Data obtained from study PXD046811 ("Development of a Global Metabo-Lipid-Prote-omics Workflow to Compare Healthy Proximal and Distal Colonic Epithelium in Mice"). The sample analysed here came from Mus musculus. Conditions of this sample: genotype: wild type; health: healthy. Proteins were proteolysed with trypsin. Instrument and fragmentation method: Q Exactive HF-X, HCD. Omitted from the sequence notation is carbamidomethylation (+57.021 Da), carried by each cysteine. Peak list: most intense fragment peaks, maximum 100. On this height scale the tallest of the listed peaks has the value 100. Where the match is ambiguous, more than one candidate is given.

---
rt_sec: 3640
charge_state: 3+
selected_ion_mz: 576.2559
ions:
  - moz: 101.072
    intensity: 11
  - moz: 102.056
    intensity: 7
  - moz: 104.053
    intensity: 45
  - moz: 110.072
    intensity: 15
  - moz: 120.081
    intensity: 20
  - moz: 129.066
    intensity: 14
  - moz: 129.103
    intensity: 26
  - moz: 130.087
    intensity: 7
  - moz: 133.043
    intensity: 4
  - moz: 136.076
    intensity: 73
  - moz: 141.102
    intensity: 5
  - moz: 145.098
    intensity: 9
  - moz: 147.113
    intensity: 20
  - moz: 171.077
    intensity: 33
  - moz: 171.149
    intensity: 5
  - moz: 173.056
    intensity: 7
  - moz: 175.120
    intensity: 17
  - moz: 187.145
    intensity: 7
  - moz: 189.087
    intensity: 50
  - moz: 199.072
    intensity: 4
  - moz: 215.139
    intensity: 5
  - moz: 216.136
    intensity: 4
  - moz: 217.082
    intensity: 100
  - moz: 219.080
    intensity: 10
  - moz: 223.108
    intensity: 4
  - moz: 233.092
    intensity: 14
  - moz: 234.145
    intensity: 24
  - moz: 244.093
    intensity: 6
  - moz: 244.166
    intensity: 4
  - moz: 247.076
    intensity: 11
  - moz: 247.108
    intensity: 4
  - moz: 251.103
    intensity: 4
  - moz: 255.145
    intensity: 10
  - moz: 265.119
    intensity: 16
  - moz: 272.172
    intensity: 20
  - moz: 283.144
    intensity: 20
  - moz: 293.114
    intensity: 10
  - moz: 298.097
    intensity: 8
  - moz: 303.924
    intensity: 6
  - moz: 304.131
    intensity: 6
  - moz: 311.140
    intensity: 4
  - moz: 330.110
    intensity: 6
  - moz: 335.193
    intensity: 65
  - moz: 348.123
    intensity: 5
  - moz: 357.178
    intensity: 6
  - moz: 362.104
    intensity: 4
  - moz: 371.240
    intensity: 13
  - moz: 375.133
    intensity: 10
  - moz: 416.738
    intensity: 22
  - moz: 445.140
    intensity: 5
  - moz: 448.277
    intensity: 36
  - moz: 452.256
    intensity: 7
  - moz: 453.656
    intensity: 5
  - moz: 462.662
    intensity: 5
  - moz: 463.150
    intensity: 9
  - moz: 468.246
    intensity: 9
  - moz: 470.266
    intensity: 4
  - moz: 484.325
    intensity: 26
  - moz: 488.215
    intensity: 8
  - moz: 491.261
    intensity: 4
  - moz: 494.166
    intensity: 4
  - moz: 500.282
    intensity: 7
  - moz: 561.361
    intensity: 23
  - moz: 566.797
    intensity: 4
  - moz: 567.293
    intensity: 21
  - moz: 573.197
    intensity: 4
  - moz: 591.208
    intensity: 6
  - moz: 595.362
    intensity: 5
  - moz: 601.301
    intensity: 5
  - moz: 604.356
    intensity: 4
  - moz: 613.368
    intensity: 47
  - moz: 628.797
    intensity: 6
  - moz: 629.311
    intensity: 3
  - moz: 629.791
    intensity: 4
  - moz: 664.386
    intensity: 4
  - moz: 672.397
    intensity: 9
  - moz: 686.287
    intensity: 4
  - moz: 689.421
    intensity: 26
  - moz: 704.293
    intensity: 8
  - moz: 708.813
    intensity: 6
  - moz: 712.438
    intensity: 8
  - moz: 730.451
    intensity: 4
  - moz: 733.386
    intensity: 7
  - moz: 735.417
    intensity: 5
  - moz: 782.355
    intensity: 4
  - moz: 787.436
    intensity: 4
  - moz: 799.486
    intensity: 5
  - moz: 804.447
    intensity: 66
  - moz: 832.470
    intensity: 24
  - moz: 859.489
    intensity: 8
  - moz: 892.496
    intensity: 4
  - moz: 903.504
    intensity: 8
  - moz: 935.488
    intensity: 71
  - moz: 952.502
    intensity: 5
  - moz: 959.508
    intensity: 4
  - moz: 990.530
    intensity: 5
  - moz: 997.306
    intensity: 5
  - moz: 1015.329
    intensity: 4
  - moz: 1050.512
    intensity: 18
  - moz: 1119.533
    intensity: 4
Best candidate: YFCHCCSVEIVPR - 99%
Mods: only the fixed ones | Formula: C74H111N21O21S3 | Error: +1.9 ppm | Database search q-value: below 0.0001 | Protein match: E3 ubiquitin-protein ligase RNF126 (Rnf126, Q91YL2) | Protein positions: 11-23 | Protein's organism: Mus musculus | Order not fixed by the main ion series: C6-S7
Annotation:
102.056  imm. E
110.072  imm. H
120.081  imm. F
133.043  imm. C(cam)
136.076  imm. Y
175.120  y1+
255.145  y2-NH3+
272.172  y2+
283.144  a2+
311.140  b2+
371.240  y3+
484.325  y4+
595.362  y5-H2O+
613.368  y5+
628.797  y10++
708.813  y11++
712.438  y6+
782.355  y12++
959.508  y8+
997.306  b7-H2O+
1015.329  b7+
1119.533  y9+
Apparently also in the isolation window: SMDEQLTSLK, 2+, precursor 576.28. Ions: y1+ 147.113, b2+ 219.080, y4+ 448.277, b4+ 463.150, y5+ 561.361, b5+ 591.208, y6+ 689.421, b6+ 704.293